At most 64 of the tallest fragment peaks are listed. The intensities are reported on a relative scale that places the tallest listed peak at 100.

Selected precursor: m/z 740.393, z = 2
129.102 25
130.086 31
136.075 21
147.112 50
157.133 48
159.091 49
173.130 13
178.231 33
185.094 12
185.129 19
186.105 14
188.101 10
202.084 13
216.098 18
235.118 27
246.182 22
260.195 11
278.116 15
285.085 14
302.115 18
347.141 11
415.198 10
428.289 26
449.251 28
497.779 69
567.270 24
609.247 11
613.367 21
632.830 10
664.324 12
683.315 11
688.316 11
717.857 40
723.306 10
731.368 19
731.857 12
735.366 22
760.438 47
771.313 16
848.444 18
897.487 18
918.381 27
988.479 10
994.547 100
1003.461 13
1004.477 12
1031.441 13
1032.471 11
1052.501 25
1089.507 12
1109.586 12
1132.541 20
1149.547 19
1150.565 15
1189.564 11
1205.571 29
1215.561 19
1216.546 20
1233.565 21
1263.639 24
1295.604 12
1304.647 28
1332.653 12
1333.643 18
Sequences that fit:
1) AIWDPHFGQPALK (confident)
Share of listed intensity explained: 52% | Observed mass: 1478.771 Da | Cleavage: one end was not made by the enzyme
Identified fragments:
129.102 25 y1-18
130.086 31 y1-17
136.075 21 unassigned
147.112 50 y1
157.133 48 a2
159.091 49 W immonium
173.130 13 unassigned
178.231 33 unassigned
185.094 12 unassigned
185.129 19 b2
186.105 14 unassigned
188.101 10 unassigned
202.084 13 unassigned
216.098 18 unassigned
235.118 27 int. PH
246.182 22 unassigned
260.195 11 y2
278.116 15 unassigned
285.085 14 unassigned
302.115 18 int. WD
347.141 11 unassigned
415.198 10 int. IWD
428.289 26 y4
449.251 28 y8^2
497.779 69 y9^2
567.270 24 int. PHFGQ
609.247 11 unassigned
613.367 21 y6
632.830 10 unassigned
664.324 12 int. PHFGQP
683.315 11 unassigned
688.316 11 unassigned
717.857 40 unassigned
723.306 10 unassigned
731.368 19 unassigned
731.857 12 unassigned
735.366 22 unassigned
760.438 47 y7
771.313 16 unassigned
848.444 18 unassigned
897.487 18 y8
918.381 27 unassigned
988.479 10 unassigned
994.547 100 y9
1003.461 13 unassigned
1004.477 12 unassigned
1031.441 13 unassigned
1032.471 11 unassigned
1052.501 25 b9
1089.507 12 unassigned
1109.586 12 y10
1132.541 20 b10-17
1149.547 19 b10
1150.565 15 unassigned
1189.564 11 unassigned
1205.571 29 unassigned
1215.561 19 unassigned
1216.546 20 unassigned
1233.565 21 unassigned
1263.639 24 unassigned
1295.604 12 unassigned
1304.647 28 unassigned
1332.653 12 unassigned
1333.643 18 b12

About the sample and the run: The origin of the sample is Pyropia haitanensis. Sample conditions: material: thalli; treatment: desiccation to 5% relative water content. Proteins were subjected to digestion with trypsin. Note that the data were acquired on Orbitrap Fusion Lumos with HCD fragmentation.